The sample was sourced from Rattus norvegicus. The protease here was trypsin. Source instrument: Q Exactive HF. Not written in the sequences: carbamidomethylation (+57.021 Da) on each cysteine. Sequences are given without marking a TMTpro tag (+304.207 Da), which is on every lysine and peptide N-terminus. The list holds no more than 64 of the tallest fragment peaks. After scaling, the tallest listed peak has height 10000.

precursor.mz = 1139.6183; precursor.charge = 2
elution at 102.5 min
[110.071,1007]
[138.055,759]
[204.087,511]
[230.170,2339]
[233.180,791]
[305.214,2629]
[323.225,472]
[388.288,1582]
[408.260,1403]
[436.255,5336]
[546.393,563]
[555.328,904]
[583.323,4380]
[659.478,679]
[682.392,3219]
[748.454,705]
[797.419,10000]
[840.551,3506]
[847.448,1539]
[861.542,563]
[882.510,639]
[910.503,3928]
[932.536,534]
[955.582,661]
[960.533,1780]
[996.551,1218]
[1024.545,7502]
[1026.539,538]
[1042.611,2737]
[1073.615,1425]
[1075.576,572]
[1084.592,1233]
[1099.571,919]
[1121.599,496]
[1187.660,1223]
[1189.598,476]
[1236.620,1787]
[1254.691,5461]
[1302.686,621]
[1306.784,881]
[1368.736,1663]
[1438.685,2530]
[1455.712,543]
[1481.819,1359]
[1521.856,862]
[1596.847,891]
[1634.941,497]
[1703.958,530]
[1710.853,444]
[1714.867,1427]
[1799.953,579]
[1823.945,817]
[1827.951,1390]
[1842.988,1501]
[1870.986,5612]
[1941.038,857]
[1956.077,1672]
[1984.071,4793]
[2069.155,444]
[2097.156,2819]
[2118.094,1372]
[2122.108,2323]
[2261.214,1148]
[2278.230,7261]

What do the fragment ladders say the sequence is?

From precursor m/z 1139.6183 and charge 2+, the neutral mass comes to 2277.222 Da.

y ladder, starting at 19.018 for water plus a proton, read from the C-terminus:
y 840.551: +821.533 = a stretch that the mass alone does not identify
y 955.582: +115.031 = D
y 1042.611: +87.029 = S
y 1254.691: +212.080 = maybe D + P; order not shown
y 1368.736: +114.045 = N
y 1481.819: +113.083 = L/I
y 1596.847: +115.028 = D
y 1842.988: +246.141 = maybe F + V; order not shown
Subtract the last y ion from the whole peptide (MH+): 435.24 = M with the terminal +304.21

We read the b series from the N-terminus, starting from a proton (1.007):
b1 436.255: +435.248 = M with the terminal +304.21
b2 583.323: +147.068 = F
b3 682.392: +99.069 = V
b4 797.419: +115.027 = D
b5 910.503: +113.084 = L/I
b6 1024.545: +114.042 = N
b7 1121.599: +97.054 = P
b8 1236.620: +115.021 = D
b10 1438.685: +202.065 = maybe A + M, or D + S; order not shown
b11 1870.986: +432.301 = K(+304.21)
b12 1984.071: +113.085 = L/I
b13 2097.156: +113.085 = L/I
Final b -> MH+ less water: 163.06 = Y

The matched peptide reads MFVDLNPDSDKIIY and has a calculated mass of 2277.221 Da. Caveat: nothing in these steps tells L from I.

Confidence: almost certain, 99%
Fragment assignments: 840.551 (y4), 955.582 (y5), 1042.611 (y6), 1254.691 (y8), 1368.736 (y9), 1481.819 (y10), 1596.847 (y11), 1842.988 (y13), 436.255 (b1), 583.323 (b2), 682.392 (b3), 797.419 (b4), 910.503 (b5), 1024.545 (b6), 1121.599 (b7), 1236.620 (b8), 1438.685 (b10), 1870.986 (b11), 1984.071 (b12), 2097.156 (b13), 408.260 (a1), 555.328 (a2), 882.510 (a5), 996.551 (a6), 1956.077 (a12), 2069.155 (a13), 2278.230 (parent), 546.393 (internal KI), 659.478 (internal KII), 748.454 (internal SDKI), 847.448 (internal PDSDK), 960.533 (internal PDSDKI), 305.214 (cleaved tag)